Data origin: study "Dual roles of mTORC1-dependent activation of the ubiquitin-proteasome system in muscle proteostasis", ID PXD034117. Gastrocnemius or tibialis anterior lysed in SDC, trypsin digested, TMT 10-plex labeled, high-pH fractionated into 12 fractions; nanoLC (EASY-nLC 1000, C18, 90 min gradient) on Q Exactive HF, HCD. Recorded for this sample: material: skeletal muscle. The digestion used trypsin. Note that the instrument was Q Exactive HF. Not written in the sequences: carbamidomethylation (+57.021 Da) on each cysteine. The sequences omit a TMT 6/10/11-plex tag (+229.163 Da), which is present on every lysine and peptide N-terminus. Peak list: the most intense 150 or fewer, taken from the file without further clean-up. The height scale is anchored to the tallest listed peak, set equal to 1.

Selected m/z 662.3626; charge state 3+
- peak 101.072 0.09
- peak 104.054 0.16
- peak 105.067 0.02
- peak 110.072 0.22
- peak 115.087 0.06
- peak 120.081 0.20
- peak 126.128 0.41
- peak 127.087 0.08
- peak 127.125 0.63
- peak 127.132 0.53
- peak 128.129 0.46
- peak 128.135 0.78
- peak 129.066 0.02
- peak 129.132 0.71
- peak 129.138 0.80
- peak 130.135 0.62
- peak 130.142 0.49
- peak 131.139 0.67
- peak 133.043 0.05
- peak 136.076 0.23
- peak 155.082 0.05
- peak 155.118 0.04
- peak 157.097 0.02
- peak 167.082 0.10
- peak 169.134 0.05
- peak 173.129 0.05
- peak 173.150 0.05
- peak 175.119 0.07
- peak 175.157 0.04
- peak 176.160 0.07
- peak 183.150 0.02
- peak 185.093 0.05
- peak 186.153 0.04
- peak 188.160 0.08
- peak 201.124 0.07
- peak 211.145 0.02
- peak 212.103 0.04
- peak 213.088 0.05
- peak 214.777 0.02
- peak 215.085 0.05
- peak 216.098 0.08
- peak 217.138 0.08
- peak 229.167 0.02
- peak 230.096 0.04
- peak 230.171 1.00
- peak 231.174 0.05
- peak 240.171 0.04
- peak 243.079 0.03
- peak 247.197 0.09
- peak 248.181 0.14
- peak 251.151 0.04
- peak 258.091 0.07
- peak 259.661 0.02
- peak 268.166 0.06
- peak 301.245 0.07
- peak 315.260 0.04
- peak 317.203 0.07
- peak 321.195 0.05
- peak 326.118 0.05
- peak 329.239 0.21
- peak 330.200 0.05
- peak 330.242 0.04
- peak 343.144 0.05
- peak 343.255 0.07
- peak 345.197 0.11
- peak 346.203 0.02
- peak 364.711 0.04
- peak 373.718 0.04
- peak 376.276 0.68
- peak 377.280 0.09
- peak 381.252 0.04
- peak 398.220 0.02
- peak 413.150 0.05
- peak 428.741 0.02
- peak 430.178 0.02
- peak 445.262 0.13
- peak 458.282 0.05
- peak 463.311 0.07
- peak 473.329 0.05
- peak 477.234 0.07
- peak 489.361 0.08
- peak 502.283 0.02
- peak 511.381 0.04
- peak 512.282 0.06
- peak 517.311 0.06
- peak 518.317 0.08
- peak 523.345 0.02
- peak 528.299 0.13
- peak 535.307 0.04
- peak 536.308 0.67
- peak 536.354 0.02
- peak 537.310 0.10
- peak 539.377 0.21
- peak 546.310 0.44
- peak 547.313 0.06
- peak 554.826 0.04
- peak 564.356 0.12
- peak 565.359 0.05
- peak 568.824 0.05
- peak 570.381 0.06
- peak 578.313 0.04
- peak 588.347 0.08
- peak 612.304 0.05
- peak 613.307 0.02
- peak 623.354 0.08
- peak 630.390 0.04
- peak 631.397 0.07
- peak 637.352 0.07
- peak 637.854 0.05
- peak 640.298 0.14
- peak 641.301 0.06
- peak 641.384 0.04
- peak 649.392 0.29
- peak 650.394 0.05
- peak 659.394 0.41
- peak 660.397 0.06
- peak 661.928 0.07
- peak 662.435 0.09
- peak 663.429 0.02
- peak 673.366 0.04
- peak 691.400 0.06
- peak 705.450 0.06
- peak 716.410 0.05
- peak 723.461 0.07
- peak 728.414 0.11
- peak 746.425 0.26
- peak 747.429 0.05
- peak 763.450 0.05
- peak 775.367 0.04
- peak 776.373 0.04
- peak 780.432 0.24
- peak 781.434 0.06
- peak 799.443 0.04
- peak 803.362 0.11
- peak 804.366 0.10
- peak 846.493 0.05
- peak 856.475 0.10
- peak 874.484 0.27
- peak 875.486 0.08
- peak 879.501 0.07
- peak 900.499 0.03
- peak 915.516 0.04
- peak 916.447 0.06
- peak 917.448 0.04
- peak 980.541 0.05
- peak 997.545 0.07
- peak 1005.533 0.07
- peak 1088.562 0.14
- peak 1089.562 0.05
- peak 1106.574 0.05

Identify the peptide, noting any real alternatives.
SQTLSQMTVMLCK
P(correct): 99%

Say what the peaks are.
mz,ion
376.276,y1 +K
536.308,y2 +C
649.392,y3 +L
780.432,y4 +M
879.501,y5 +V
980.541,y6 +T
317.203,b1 +S
445.262,b2 +Q
546.310,b3 +T
659.394,b4 +L
746.425,b5 +S
874.484,b6 +Q
1005.533,b7 +M
1106.574,b8 +T
528.299,b3-H2O
641.384,b4-H2O
728.414,b5-H2O
856.475,b6-H2O
1088.562,b8-H2O
518.317,a3
631.397,a4
846.493,a6
173.129,LS-CO internal
201.124,LS internal
216.098,SQ internal
101.072,immonium Q
104.054,immonium M
133.043,immonium C(cam)
230.171,whole tag
126.128,tag reporter
127.125,tag reporter
127.132,tag reporter
128.129,tag reporter
128.135,tag reporter
129.132,tag reporter
129.138,tag reporter
130.135,tag reporter
130.142,tag reporter
131.139,tag reporter
231.174,whole tag 13C
377.280,y1 13C
537.310,y2 13C
547.313,b3 13C
650.394,y3 13C
660.397,b4 13C
747.429,b5 13C
781.434,y4 13C
875.486,b6 13C
1089.562,b8-H2O 13C

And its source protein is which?
Protein FAM114A2 (Fam114a2, Q8VE88), residues 410 to 422.

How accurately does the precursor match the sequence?
m/z calculated: 662.3593. Resulting error: +5.0 ppm.

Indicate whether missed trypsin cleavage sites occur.
No, none.